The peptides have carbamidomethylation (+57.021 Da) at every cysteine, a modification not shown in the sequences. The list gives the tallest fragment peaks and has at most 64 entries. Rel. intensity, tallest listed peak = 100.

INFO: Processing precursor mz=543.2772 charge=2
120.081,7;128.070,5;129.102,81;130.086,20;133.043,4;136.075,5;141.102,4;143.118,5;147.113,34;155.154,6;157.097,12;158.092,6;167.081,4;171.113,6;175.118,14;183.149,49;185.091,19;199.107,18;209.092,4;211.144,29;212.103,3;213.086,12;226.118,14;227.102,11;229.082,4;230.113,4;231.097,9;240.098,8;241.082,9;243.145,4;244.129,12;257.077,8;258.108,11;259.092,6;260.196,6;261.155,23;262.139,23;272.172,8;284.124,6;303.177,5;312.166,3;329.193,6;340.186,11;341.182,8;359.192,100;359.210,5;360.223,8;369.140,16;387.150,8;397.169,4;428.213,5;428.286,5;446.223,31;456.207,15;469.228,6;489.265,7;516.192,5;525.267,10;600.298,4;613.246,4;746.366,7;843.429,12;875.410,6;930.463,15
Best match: [+26.0157]-LAEEQEVNK 0.90
Modified residues: an acetaldehyde adduct on the N-terminus | Cleavages seen: 7 of 8 | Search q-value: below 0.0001 | Measured neutral mass: 1084.540 Da
Identified fragments:
147.11	y1
261.16	y2
360.22	y3
489.27	y4
746.37	y6
875.41	y7
211.14	b2
340.19	b3
469.23	b4
129.10	y1-H2O
130.09	y1-NH3
243.15	y2-H2O
244.13	y2-NH3
600.30	y5-NH3
183.15	a2
369.14	int(EEQ-H2O)
387.15	int(EEQ)
516.19	int(EEQE)

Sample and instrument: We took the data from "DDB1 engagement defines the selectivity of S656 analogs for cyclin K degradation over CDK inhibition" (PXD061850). Sampled organism(s): Homo sapiens. The sample was digested using trypsin. Run on Q Exactive HF, fragmented with HCD.